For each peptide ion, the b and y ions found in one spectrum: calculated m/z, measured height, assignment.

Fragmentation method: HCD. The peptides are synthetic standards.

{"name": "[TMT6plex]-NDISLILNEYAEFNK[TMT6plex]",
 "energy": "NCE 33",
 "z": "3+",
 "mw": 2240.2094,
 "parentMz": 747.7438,
 "mz": [376.276, 459.240, 490.319, 572.324, 637.387, 659.356, 766.430, 772.440, 837.467, 885.524, 998.608, 1000.530, 1241.694, 1243.616],
 "h": [460, 60, 430, 70, 609, 230, 320, 999, 380, 839, 310, 230, 210, 70],
 "label": ["y_1", "b_2", "y_2", "b_3", "y_3", "b_4", "y_4", "b_5", "y_5", "b_6", "b_7", "y_6", "b_9", "y_8"]}

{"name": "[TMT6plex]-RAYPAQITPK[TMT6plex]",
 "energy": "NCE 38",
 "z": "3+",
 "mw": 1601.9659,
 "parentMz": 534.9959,
 "mz": [193.639, 229.158, 237.168, 287.692, 310.690, 359.216, 376.276, 386.271, 394.734, 457.308, 458.764, 473.328, 515.306, 565.830, 574.376, 620.372, 687.460, 788.462, 815.519, 916.520, 1029.604, 1130.652],
 "h": [10, 20, 230, 40, 50, 80, 290, 20, 120, 10, 819, 999, 220, 170, 260, 40, 80, 80, 20, 150, 20, 20],
 "label": ["b_1++", "b_2++", "y_2++", "y_3++", "b_3++", "b_4++", "y_1", "b_1", "b_5++", "b_2", "b_6++", "y_2", "b_7++", "b_8++", "y_3", "b_3", "y_4", "b_5", "y_5", "b_6", "b_7", "b_8"]}

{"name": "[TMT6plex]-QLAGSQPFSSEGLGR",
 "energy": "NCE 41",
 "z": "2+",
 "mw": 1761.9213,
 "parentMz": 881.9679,
 "mz": [175.119, 232.140, 345.224, 358.229, 402.246, 471.313, 531.289, 542.350, 599.371, 618.321, 686.403, 705.353, 814.462, 852.421, 949.474, 1058.583, 1077.532, 1145.615, 1164.564, 1221.586, 1292.623, 1405.707],
 "h": [210, 70, 30, 999, 440, 400, 50, 280, 190, 70, 200, 60, 370, 10, 240, 30, 20, 20, 40, 120, 160, 140],
 "label": ["y_1", "y_2", "y_3", "b_1", "y_4", "b_2", "y_5", "b_3", "b_4", "y_6", "b_5", "y_7", "b_6", "y_8", "y_9", "b_8", "y_10", "b_9", "y_11", "y_12", "y_13", "y_14"]}

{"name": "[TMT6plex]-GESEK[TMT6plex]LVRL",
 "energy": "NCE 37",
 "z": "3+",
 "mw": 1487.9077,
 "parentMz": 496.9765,
 "mz": [132.102, 287.192, 288.203, 387.271, 416.234, 429.310, 493.832, 495.287, 500.355, 503.266, 537.348, 551.829, 601.363, 601.869, 632.309],
 "h": [40, 40, 60, 60, 190, 100, 20, 999, 40, 130, 100, 649, 400, 579, 120],
 "label": ["y_1", "b_1", "y_2", "y_3", "b_2", "y_5++", "y_6++", "b_5++", "y_4", "b_3", "y_7++", "b_6++", "b_7++", "y_8++", "b_4"]}